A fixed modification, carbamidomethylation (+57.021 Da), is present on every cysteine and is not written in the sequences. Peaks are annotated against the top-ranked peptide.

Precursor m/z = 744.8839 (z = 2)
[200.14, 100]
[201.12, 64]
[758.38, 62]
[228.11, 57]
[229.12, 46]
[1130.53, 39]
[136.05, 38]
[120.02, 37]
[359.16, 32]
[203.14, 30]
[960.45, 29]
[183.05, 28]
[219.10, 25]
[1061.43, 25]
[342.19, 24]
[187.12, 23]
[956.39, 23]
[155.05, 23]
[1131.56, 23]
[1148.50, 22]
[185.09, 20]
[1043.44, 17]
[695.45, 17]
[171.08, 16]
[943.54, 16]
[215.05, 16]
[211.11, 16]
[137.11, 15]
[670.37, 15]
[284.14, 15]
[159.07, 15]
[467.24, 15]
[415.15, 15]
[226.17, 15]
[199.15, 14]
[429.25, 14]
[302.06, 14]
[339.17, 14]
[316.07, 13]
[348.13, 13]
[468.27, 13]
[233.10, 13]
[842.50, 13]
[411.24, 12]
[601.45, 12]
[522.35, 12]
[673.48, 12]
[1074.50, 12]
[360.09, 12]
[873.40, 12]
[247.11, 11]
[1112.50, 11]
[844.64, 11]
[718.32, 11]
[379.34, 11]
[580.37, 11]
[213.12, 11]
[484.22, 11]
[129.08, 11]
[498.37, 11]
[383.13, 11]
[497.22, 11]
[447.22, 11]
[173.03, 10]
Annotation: 155.05 is y(1), 226.17 is y(2), 339.17 is y(3), 467.24 is y(4), 580.37 is y(5), 695.45 is y(6), 348.13 is y(6)++, 842.50 is y(7), 956.39 is y(8), 1043.44 is y(9), 522.35 is y(9)++, 1130.53 is y(10), 228.11 is b(2), 359.16 is b(3), 1112.50 is y(10)-H2O, 211.11 is b(2)-NH3, 342.19 is b(3)-NH3, 200.14 is a(2), 120.02 is Imm-F, 1131.56 is y(10) isotope
Top candidate: NLMSSNFDLQLAK[+8.0142]
Posterior probability: 0.99
Lower-ranked matches: n/a
Modified residues: a heavy SILAC label on K13; Elemental formula: C58[13C]6H105N15[15N]2O21S; Calculated monoisotopic mass: 1487.7534 Da; Error: -0.1 ppm; Organism: Saccharomyces cerevisiae; Precursor neutral mass: 1487.753 Da

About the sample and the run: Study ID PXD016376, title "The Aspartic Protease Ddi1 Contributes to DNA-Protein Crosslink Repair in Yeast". Sample from Saccharomyces cerevisiae. The study asks whether the conserved aspartic protease Ddi1 helps repair DNA-protein crosslinks in budding yeast. Chromatin from yeast lacking WSS1 and DDI1, complemented with either wild-type DDI1 or the protease-dead ddi1-D220A and treated with hydroxyurea, was compared by SILAC proteomics. Conditions of this sample: material: chromatin fraction. Protein digestion was performed with trypsin. Setup: Orbitrap Fusion, HCD. Fragments were measured at unit resolution, so match them within 0.5 m/z.